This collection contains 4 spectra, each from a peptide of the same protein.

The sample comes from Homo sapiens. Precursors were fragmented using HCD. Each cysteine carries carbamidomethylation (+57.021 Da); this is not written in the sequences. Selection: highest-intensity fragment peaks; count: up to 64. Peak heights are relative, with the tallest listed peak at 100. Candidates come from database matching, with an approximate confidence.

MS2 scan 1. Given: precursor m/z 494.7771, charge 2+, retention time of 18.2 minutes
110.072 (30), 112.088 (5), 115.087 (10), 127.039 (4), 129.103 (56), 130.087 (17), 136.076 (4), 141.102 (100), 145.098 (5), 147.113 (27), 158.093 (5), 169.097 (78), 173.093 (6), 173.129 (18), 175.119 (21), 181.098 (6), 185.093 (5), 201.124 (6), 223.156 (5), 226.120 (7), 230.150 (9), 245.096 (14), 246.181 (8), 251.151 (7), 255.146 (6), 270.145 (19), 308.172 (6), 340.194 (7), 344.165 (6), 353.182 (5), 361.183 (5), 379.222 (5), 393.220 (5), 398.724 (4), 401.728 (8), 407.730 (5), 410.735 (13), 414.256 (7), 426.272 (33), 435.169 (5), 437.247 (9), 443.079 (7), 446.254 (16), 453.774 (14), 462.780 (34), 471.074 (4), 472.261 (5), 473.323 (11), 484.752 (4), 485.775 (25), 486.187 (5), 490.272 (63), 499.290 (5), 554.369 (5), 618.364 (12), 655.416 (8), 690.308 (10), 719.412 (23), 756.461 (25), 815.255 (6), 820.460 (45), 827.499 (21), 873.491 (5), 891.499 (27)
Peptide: PATTKPM[Oxidation]VK
Chance of being right: 99%
Could also be: none found
Explained peaks: 147.113 -> y(1) | 246.181 -> y(2) | 393.220 -> y(3) | 490.272 -> y(4) | 618.364 -> y(5) | 719.412 -> y(6) | 820.460 -> y(7) | 410.735 -> y(7)++ | 891.499 -> y(8) | 446.254 -> y(8)++ | 169.097 -> b(2) | 270.145 -> b(3) | 499.290 -> b(5) | 129.103 -> y(1)-H2O | 130.087 -> y(1)-NH3 | 426.272 -> y(4)-CH4SO | 472.261 -> y(4)-H2O | 554.369 -> y(5)-CH4SO | 655.416 -> y(6)-CH4SO | 756.461 -> y(7)-CH4SO | 401.728 -> y(7)-H2O++ | 827.499 -> y(8)-CH4SO | 873.491 -> y(8)-H2O | 414.256 -> y(8)-CH4SO++ | 437.247 -> y(8)-H2O++ | 353.182 -> b(4)-H2O | 141.102 -> a(2) | 462.780 -> precursor-CH4SO++ | 485.775 -> precursor-H2O++ | 145.098 -> int(AT-CO) | 173.093 -> int(AT) | 230.150 -> int(TK) | 245.096 -> int(PM[Oxidation]) | 344.165 -> int(PM[Oxidation]V)

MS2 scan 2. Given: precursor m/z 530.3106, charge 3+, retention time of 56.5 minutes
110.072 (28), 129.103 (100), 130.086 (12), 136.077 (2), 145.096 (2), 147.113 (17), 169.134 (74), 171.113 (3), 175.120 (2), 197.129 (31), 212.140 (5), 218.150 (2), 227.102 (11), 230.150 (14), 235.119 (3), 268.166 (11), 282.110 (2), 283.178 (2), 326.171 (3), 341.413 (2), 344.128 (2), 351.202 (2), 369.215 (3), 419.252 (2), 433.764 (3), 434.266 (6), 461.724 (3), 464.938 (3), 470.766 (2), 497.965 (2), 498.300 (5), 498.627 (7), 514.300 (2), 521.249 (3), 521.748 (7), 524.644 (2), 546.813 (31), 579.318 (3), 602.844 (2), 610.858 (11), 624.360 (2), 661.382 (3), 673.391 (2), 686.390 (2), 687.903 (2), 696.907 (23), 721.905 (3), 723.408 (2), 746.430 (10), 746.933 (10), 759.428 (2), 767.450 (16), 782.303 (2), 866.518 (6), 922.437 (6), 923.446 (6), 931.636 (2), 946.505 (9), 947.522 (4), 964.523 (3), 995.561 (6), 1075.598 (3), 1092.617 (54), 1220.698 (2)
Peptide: PVATKPEVPRPQAAK
Chance of being right: 99%
Could also be: none found
Explained peaks: 147.113 -> y(1) | 218.150 -> y(2) | 145.096 -> y(3)++ | 514.300 -> y(5) | 767.450 -> y(7) | 866.518 -> y(8) | 433.764 -> y(8)++ | 995.561 -> y(9) | 1092.617 -> y(10) | 546.813 -> y(10)++ | 1220.698 -> y(11) | 610.858 -> y(11)++ | 661.382 -> y(12)++ | 696.907 -> y(13)++ | 464.938 -> y(13)+++ | 746.430 -> y(14)++ | 197.129 -> b(2) | 268.166 -> b(3) | 369.215 -> b(4) | 723.408 -> b(7) | 686.390 -> b(13)++ | 721.905 -> b(14)++ | 129.103 -> y(1)-H2O | 130.086 -> y(1)-NH3 | 1075.598 -> y(10)-NH3 | 687.903 -> y(13)-H2O++ | 351.202 -> b(4)-H2O | 169.134 -> a(2) | 524.644 -> precursor-NH3+++ | 171.113 -> int(VA) | 212.140 -> int(TK-H2O) | 227.102 -> int(PE) | 230.150 -> int(TK) | 326.171 -> int(PEV) | 746.933 -> y(14)++ iso1

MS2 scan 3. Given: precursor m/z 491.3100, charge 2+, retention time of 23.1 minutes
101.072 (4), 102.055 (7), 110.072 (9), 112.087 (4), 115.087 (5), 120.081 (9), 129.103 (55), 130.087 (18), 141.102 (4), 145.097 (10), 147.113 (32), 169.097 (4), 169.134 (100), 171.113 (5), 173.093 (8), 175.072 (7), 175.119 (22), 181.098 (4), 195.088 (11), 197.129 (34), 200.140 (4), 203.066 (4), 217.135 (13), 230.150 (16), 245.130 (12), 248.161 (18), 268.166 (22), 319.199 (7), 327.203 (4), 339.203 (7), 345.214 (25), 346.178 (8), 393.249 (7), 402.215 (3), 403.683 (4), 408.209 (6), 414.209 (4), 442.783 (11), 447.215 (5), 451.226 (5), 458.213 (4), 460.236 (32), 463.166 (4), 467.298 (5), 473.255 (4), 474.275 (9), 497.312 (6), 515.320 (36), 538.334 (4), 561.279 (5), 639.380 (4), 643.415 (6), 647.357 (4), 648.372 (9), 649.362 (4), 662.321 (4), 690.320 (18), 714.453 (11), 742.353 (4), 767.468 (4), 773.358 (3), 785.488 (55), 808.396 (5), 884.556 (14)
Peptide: PVAAKPVATK
Chance of being right: 99%
Could also be: none found
Explained peaks: 147.113 -> y(1) | 248.161 -> y(2) | 319.199 -> y(3) | 515.320 -> y(5) | 643.415 -> y(6) | 714.453 -> y(7) | 785.488 -> y(8) | 393.249 -> y(8)++ | 884.556 -> y(9) | 442.783 -> y(9)++ | 197.129 -> b(2) | 268.166 -> b(3) | 339.203 -> b(4) | 467.298 -> b(5) | 129.103 -> y(1)-H2O | 130.087 -> y(1)-NH3 | 230.150 -> y(2)-H2O | 497.312 -> y(5)-H2O | 169.134 -> a(2) | 145.097 -> int(AT-CO) | 171.113 -> int(VA) | 173.093 -> int(AT) | 200.140 -> int(AK)

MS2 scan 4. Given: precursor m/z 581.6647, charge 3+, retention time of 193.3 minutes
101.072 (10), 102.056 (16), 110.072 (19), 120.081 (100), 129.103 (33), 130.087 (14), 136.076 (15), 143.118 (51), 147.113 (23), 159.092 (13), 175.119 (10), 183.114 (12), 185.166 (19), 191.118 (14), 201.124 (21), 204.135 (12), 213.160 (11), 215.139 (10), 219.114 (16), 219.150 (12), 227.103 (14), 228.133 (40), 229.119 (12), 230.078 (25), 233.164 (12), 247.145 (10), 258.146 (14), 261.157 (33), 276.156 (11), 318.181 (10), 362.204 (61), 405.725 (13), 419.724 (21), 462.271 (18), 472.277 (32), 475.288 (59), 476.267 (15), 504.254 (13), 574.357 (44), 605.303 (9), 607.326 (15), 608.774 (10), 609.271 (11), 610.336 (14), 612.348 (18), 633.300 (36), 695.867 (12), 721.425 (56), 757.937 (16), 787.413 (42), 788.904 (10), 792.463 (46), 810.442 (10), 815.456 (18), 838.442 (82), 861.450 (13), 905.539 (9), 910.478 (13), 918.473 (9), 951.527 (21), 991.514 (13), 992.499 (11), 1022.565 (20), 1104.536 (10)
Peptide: LDQRVPQ[Deamidated]IAFVITGGK
Chance of being right: 98%
Could also be: none found
Explained peaks: 147.113 -> y(1) | 204.135 -> y(2) | 261.157 -> y(3) | 362.204 -> y(4) | 475.288 -> y(5) | 574.357 -> y(6) | 721.425 -> y(7) | 792.463 -> y(8) | 905.539 -> y(9) | 757.937 -> y(14)++ | 815.456 -> y(15)++ | 229.119 -> b(2) | 612.348 -> b(5) | 838.442 -> b(7) | 419.724 -> b(7)++ | 951.527 -> b(8) | 476.267 -> b(8)++ | 1022.565 -> b(9) | 129.103 -> y(1)-H2O | 130.087 -> y(1)-NH3 | 201.124 -> a(2) | 810.442 -> a(7) | 185.166 -> int(VI-CO) | 191.118 -> int(AF-CO) | 213.160 -> int(VI) | 215.139 -> int(IT) | 219.114 -> int(AF) | 219.150 -> int(FV-CO) | 227.103 -> int(PQ[Deamidated]) | 247.145 -> int(FV) | 318.181 -> int(AFV) | 101.072 -> immonium Q | 120.081 -> immonium F

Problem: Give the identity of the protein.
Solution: Collagen alpha-3(VI) chain (COL6A3, P12111).